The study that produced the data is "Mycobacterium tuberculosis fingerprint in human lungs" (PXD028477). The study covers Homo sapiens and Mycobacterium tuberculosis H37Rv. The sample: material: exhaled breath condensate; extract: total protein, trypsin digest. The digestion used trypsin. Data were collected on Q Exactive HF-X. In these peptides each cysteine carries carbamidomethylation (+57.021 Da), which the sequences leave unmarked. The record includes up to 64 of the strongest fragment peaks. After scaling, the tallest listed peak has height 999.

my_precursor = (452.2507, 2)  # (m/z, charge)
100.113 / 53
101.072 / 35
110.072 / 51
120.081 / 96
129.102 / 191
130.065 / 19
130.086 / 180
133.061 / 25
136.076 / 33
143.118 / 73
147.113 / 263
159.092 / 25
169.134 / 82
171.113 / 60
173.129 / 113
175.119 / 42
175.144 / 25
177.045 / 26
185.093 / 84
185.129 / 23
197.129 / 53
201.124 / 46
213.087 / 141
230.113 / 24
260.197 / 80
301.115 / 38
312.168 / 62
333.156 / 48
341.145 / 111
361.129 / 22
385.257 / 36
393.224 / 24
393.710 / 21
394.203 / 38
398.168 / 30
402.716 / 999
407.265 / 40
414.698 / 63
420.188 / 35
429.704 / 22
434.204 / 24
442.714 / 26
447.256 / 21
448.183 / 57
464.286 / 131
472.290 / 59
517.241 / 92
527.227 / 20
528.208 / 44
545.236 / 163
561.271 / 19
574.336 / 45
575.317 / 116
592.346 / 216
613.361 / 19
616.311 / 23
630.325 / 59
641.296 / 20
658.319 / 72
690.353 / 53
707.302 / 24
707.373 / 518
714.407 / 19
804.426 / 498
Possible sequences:
1) VPDQGFIK (very high, 99%)
Modified residues: none
Molecular formula: C42H66N10O12
Precursor error: +0.8 ppm
Bond coverage: 7 of 7
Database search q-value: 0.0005
Species: Homo sapiens
Neutral mass: 902.487 Da
Interpreted peaks: y(1) at 147.113, y(2) at 260.197, y(3) at 407.265, y(4) at 464.286, y(5) at 592.346, y(6) at 707.373, y(7) at 804.426, y(7)++ at 402.716, b(2) at 197.129, y(1)-H2O at 129.102, y(1)-NH3 at 130.086, y(4)-NH3 at 447.256, y(5)-NH3 at 575.317, y(6)-NH3 at 690.353, y(7)-H2O++ at 393.710, y(7)-NH3++ at 394.203, a(2) at 169.134, PD-CO internal at 185.093, PD internal at 213.087, DQG internal at 301.115, QGF internal at 333.156, PDQ internal at 341.145, PDQG internal at 398.168, DQGF internal at 448.183, PDQGF internal at 545.236, PDQGFI internal at 658.319, imm. Q at 101.072, imm. F at 120.081